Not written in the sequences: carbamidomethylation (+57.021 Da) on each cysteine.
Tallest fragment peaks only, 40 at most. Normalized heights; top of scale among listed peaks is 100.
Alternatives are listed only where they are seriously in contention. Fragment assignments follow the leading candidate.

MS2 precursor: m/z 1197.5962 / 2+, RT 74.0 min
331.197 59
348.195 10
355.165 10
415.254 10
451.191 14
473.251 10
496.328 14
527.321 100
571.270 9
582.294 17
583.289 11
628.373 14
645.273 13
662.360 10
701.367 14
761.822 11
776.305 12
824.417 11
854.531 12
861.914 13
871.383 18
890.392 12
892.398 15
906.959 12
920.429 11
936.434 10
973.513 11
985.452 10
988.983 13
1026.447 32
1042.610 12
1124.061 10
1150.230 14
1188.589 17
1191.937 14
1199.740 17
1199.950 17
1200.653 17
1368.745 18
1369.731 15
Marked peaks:
ion	m/z
y3	331.197
y5	527.321
y6	628.373
y8	854.531
y10	1042.610
y13	1368.745
y16²⁺	906.959
y20²⁺	1124.061
b3	348.195
b5	582.294
b8	1026.447
y15-H2O²⁺	824.417
b7-H2O	871.383
b13-H2O²⁺	761.822
p-H2O²⁺	1188.589
int STLL	415.254
Sequences that fit:
  FSIAYFCHPNDSTLLTPVPSK: probable, 90%
Precursor error: +2.2 ppm
Intensity explained: 54%
Cleavages seen: 9 of 20
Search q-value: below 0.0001
Measured neutral mass: 2393.178 Da

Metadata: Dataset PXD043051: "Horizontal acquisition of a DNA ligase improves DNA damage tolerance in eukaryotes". Source organism: Adineta vaga. Sample details: material: whole animal soluble protein extract. Digested with trypsin. The instrument was timsTOF Pro.